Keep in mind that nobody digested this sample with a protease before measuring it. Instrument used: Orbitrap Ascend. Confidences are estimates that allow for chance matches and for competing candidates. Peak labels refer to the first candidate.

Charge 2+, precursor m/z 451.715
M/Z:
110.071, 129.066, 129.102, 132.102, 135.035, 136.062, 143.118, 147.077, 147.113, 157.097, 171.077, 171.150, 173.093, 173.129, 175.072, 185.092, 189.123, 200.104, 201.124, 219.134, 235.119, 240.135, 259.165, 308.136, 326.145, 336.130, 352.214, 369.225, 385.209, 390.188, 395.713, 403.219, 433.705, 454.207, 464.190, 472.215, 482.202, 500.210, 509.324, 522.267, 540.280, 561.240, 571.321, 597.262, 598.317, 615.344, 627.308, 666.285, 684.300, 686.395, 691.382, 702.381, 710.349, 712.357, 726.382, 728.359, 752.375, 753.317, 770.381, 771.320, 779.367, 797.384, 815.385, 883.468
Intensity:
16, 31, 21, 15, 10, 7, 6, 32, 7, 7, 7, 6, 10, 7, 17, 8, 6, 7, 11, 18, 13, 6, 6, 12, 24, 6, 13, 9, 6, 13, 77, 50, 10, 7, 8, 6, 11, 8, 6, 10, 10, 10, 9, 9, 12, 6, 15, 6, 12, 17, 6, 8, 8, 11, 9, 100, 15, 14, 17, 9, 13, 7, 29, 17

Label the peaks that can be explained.
y7+ 728.359, y4+ 403.219, a2+ 147.077, y8+ 815.385, int(TSH) 326.145, y2+ 219.134, b2+ 175.072, imm H 110.071, y1+ 132.102, y6+ 627.308, b8-H2O+ 753.317, int(HP) 235.119, b7+ 684.300, int(TSH-H2O) 308.136, b5-H2O+ 482.202, y2-H2O+ 201.124, y5-H2O+ 522.267, y5+ 540.280, b6+ 597.262, b8+ 771.320, y7-H2O+ 710.349, int(PS) 185.092, b5+ 500.210, int(PS-CO) 157.097, y8-H2O+ 797.384, a5+ 472.215, y4-H2O+ 385.209, b7-H2O+ 666.285

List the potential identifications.
SSTSHPSSL 0.99